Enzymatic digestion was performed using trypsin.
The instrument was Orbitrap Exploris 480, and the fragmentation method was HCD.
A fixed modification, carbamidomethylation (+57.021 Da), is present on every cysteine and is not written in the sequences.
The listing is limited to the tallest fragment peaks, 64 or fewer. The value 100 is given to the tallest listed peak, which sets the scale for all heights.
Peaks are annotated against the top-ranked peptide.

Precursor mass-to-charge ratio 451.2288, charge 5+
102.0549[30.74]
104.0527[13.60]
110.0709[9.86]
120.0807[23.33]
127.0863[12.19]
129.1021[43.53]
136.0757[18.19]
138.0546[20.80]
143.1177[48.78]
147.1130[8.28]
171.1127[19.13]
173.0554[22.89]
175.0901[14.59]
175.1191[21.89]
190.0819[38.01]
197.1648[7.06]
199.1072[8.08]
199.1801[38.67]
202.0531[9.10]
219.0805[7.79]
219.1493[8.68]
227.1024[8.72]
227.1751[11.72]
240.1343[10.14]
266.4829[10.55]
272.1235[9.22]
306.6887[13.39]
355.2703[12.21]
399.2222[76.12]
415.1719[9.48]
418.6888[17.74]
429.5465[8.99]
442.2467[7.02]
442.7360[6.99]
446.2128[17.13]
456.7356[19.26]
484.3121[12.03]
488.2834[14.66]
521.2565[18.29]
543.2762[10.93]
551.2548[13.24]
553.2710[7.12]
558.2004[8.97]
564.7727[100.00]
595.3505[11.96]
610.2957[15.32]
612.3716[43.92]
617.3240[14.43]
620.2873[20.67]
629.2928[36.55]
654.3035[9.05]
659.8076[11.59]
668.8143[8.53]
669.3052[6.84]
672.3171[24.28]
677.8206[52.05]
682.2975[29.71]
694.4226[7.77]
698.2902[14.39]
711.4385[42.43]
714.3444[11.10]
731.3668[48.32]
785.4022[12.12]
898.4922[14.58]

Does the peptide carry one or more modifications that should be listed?
None to report.

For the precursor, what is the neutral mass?
Taking the proton mass 1.00728 off the m/z and then multiplying by 5 gives 2251.108 Da.

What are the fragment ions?
y1 +R (175.12); y6 2+ (399.22); y6 3+ (266.48); y7 2+ +D (456.74); y8 2+ +E (521.26); y9 2+ +S (564.77); y10 2+ +E (629.29); y11 2+ +P (677.82); b2 +II (227.18); b4 +EK (484.31); b8 (898.49); y10-H2O 2+ (620.29); y11-H2O 2+ (668.81); y11-NH3 2+ (669.31); a2 (199.18); internal PESED (558.20); immonium E (102.05); immonium H (110.07)

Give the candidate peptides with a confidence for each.
IIEKIDADPESEDVRHTER, 99%